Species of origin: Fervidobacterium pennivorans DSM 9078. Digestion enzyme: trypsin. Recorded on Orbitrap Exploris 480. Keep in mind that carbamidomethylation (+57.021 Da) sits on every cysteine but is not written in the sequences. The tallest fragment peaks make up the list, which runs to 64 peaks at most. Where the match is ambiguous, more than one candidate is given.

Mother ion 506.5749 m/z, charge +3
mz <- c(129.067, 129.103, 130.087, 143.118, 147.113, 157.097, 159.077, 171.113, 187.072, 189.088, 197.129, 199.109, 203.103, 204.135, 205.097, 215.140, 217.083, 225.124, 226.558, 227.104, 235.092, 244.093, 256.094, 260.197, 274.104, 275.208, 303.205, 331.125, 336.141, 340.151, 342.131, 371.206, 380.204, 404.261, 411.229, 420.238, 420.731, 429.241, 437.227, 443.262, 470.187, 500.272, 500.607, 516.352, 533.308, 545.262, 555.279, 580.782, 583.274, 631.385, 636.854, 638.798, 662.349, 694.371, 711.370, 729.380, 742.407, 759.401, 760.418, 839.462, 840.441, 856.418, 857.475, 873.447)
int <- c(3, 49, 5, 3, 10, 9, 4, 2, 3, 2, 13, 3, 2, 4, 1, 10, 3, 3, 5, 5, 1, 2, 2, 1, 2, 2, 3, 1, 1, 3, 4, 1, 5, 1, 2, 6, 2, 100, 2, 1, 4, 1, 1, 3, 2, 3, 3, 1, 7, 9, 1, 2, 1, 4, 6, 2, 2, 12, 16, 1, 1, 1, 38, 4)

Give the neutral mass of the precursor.
M = (m/z − 1.00728) × 3 = 1516.703 Da.

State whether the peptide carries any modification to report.
Negative.

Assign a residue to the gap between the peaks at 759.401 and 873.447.
The spacing comes out at 114.046. That corresponds to asparagine (N), residue mass 114.043.

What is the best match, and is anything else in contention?
EIDASENPEETRK
Confidence: 0.99

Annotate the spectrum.
y1-H2O (129.103) | y6 (759.401) | y1 (147.113) | a2 (215.140) | y6++ (380.204) | y1-NH3 (130.087) | y7 (873.447) | y9++ (545.262) | b3-H2O (340.151) | b2-H2O (225.124) | y4 (533.308) | y7++ (437.227) | y5 (662.349) | y3 (404.261) | y10++ (580.782) | y7-NH3 (856.418)